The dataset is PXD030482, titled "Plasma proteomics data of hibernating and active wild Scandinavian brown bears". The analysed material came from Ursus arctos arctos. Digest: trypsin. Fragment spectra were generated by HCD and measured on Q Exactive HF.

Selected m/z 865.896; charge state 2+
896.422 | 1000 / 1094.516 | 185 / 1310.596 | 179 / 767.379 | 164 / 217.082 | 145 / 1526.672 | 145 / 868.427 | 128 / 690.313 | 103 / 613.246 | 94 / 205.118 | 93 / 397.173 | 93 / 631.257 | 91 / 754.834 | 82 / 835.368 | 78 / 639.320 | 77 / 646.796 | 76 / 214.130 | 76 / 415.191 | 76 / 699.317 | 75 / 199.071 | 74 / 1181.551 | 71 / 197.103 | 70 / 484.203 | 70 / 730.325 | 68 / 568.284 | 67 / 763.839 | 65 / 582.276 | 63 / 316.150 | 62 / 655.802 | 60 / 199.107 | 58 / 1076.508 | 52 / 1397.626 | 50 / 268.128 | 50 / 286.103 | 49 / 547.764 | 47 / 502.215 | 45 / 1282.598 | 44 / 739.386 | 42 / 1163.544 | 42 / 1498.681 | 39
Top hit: GRPQEAGAEPTSESEVS (99%)
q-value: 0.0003
From protein: Thiol proteinase inhibitor (KNG1, A0A384D8Y8)
Location: 409-425
Observed mass: 1729.777 Da
Order taken from the database: G1-R2, P3-E5, G7-A8, P10-T11, V16-S17
Marked peaks: 205.118 [y2], 835.368 [y8], 214.130 [b2], 568.284 [b5], 639.320 [b6], 767.379 [b8], 896.422 [b9], 1094.516 [b11], 547.764 [b11++], 1181.551 [b12], 1310.596 [b13], 655.802 [b13++], 1397.626 [b14], 699.317 [b14++], 1526.672 [b15], 763.839 [b15++], 316.150 [y3-H2O], 197.103 [b2-NH3], 1076.508 [b11-H2O], 1163.544 [b12-H2O], 582.276 [b12-H2O++], 646.796 [b13-H2O++], 690.313 [b14-H2O++], 754.834 [b15-H2O++], 739.386 [a8], 868.427 [a9], 1282.598 [a13], 1498.681 [a15], 199.071 [internal SE-H2O], 199.107 [internal PT], 217.082 [internal SE], 502.215 [internal PTSES], 631.257 [internal PTSESE]